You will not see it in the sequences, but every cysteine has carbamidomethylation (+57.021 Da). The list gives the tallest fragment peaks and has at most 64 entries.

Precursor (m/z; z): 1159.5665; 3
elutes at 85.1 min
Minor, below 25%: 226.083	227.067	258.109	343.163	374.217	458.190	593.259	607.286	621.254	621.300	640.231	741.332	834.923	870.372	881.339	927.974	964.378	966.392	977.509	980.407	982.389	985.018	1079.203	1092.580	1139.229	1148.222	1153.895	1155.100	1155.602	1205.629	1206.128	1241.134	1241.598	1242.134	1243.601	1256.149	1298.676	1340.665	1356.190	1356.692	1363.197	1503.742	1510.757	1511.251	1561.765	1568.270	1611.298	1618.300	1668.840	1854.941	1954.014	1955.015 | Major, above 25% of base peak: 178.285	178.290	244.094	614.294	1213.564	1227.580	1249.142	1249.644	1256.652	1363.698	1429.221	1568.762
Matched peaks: none
Best hit: no confident match
Neutral mass: 3475.678 Da

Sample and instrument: Biological source: Escherichia coli. Protein digestion was performed with trypsin. These are HCD spectra acquired on Orbitrap Fusion Lumos.